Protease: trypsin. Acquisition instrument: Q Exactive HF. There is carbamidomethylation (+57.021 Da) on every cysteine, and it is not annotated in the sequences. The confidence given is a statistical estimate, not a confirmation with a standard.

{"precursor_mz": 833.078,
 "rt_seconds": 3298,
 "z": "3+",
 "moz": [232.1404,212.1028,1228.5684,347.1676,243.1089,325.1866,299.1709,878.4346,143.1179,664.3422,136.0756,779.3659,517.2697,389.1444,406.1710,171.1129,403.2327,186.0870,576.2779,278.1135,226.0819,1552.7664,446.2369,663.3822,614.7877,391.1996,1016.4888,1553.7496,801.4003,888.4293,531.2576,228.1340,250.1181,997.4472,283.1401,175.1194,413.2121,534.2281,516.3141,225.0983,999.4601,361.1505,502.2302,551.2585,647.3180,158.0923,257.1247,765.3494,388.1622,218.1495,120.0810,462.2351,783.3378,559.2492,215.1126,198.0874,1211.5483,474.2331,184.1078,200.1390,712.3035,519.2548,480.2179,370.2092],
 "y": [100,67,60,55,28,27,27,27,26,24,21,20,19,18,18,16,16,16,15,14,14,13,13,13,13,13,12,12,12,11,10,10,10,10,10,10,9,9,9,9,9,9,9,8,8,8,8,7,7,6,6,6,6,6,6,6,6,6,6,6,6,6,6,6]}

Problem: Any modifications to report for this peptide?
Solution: Yes, record deamidation on N21.

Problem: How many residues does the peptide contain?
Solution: Number of residues: 23.

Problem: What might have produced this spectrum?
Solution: AVQNYLANAPNLPDQSHFAVN[+0.9840]GR
Posterior probability: 0.99
Next best: -

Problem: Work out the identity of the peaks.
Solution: 232.1404 is y2 | 212.1028 is int(PN) | 1228.5684 is y11 | 347.1676 is y3 | 243.1089 is int(QN) | 325.1866 is int(PNL) | 299.1709 is b3 | 143.1179 is a2 | 664.3422 is y6 | 136.0756 is Y immonium | 517.2697 is y5 | 406.1710 is int(QNY) | 171.1129 is b2 | 186.0870 is int(AN) | 576.2779 is b5 | 278.1135 is int(NY) | 1552.7664 is y14 | 446.2369 is y4 | 614.7877 is y11++ | 391.1996 is int(NYL) | 1016.4888 is y9 | 801.4003 is y7 | 888.4293 is y8 | 228.1340 is int(VQ) | 250.1181 is int(NY-CO) | 283.1401 is int(NAP) | 175.1194 is y1 | 413.2121 is b4 | 225.0983 is int(SH) | 999.4601 is y9-NH3 | 647.3180 is y6-NH3 | 158.0923 is y1-NH3 | 257.1247 is int(ANA) | 120.0810 is F immonium | 462.2351 is int(NYLA) | 559.2492 is b5-NH3 | 215.1126 is y2-NH3 | 1211.5483 is y11-NH3 | 184.1078 is int(PN-CO) | 200.1390 is int(VQ-CO) | 712.3035 is int(PDQSHF) | 519.2548 is int(QNYL) | 370.2092 is int(LANA)

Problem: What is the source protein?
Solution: Peptidase S53 domain-containing protein (PROFUN_10563, A0A2P6N6U7, Planoprotostelium fungivorum), residues 407 to 429.